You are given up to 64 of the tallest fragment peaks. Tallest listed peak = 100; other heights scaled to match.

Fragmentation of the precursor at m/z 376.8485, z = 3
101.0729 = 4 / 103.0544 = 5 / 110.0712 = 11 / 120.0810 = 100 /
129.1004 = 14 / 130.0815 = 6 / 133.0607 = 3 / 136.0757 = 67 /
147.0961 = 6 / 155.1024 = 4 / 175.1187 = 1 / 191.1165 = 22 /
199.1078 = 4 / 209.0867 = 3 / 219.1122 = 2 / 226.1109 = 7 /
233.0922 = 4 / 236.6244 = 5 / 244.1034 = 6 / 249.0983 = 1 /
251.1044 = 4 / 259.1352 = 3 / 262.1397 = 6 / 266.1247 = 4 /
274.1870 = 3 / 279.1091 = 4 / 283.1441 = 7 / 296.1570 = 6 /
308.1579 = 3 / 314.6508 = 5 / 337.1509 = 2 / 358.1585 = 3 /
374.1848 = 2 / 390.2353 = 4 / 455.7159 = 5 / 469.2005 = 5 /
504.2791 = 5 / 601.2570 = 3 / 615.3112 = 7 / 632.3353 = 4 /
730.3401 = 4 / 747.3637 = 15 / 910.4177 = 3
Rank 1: AFYDQNKDK, secure
PTMs: none
Elemental formula: C50H73N13O17
Calculated monoisotopic mass: 1127.5247 Da
Precursor mass error: -0.9 ppm
Matched intensity: 69%
Cleavages seen: 6 of 8
Source protein: Putative peptidyl-prolyl cis-trans isomerase Cbf2 (cbf2, Q0PAS1)
Organism: Campylobacter jejuni
Residues whose order the peaks leave open: A1-F2, D8-K9
Interpreted peaks: imm. F 120.0810, y1-H2O 129.1004, imm. Y 136.0757, a2 191.1165, b2 219.1122, y2 262.1397, y5-NH3^2 308.1579, y6^2 374.1848, y3 390.2353, y7^2 455.7159, y4 504.2791, y5-NH3 615.3112, y5 632.3353, y6-NH3 730.3401, y6 747.3637, y7 910.4177

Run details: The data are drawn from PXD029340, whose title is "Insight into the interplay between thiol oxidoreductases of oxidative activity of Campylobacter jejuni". Organism(s): Campylobacter jejuni subsp. jejuni 81116. Protease used: trypsin. The instrument in this experiment was Q Exactive.